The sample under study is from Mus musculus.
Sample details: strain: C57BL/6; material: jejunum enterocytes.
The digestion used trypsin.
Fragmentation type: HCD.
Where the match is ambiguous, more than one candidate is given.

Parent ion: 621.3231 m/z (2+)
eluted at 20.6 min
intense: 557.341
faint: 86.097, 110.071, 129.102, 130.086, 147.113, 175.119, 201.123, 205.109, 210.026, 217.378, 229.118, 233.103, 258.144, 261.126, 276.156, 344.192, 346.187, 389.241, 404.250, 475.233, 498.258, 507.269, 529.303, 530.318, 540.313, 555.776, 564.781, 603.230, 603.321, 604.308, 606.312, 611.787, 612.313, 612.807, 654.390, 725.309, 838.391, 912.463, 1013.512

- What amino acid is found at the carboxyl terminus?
  Lysine, K.

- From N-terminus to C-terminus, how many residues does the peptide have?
  It contains 10 residues.

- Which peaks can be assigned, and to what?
  immonium L/I at 86.097, immonium H at 110.071, y1-H2O at 129.102, y1-NH3 at 130.086, y1 at 147.113, a2 at 201.123, b2 at 229.118, y2-H2O at 258.144, y2 at 276.156, y3 at 404.250, b8-NH3++ at 475.233, y8-H2O++ at 498.258, y8++ at 507.269, y9-H2O++ at 555.776, y9++ at 564.781, p-H2O++ at 612.313, p-NH3++ at 612.807, y5 at 654.390, b6 at 725.309, b7 at 838.391, y7 at 912.463, y8 at 1013.512

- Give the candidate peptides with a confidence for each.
  LDTEEHLKEK
Match confidence: 0.99

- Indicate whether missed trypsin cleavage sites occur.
  It contains 1, located after K8.

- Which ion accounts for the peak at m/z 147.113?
  The annotation at m/z 147.113 is y1, which stands for the last residue (K), charge 1+.

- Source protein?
  Polyribonucleotide nucleotidyltransferase 1, mitochondrial (Pnpt1, Q8K1R3), residues 318 to 327.

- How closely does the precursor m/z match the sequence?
  Against the calculated m/z of 621.3222, the error is +1.4 ppm.